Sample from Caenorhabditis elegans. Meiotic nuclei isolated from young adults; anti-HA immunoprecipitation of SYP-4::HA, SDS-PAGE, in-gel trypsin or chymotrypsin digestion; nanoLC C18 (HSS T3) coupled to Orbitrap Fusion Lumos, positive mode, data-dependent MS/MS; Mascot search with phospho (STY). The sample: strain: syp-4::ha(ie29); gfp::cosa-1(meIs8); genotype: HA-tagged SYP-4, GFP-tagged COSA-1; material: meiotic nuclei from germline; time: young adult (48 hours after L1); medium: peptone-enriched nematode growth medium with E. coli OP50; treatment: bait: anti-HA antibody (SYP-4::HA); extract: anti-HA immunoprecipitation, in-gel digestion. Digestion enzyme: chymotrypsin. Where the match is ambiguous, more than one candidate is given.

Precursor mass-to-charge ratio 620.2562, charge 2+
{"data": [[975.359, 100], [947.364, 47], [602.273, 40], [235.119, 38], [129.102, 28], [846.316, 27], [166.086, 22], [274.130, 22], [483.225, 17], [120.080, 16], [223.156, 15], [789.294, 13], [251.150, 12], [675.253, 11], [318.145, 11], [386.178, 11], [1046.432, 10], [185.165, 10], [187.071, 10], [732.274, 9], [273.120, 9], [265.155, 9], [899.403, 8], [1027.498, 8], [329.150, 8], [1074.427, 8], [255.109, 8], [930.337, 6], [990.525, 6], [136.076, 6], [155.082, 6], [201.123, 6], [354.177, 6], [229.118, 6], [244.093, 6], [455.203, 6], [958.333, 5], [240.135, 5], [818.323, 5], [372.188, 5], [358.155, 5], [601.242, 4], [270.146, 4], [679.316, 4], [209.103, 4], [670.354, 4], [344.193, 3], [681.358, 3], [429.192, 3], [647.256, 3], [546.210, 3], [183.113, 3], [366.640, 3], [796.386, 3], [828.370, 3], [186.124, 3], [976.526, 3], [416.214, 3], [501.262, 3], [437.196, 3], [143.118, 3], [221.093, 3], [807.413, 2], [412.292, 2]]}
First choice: RNDC[Carbamidomethyl]EGGGEVF
Est. probability: 0.99
Chemical formula: C49H74N16O20S | Error: -0.6 ppm | Intensity explained: 46% | Backbone bonds with an ion: 8 of 10 | From protein: Aminoacyl-transfer RNA synthetases class-II family profile domain-containing protein (nars-2, Q95PZ8) | Residues: 148-158 | Species: Caenorhabditis elegans | Observed mass: 1238.498 Da | Residues the ladder does not order: R1-D3
Peak labels:
120.08 immonium F
166.09 y1
244.09 internal EGG
265.16 y2
366.64 b6²⁺
386.18 b3
546.21 b4
647.26 a5
675.25 b5
732.27 b6
789.29 b7
818.32 a8
846.32 b8
947.36 a9
958.33 b9-NH3
975.36 b9
1046.43 a10
1074.43 b10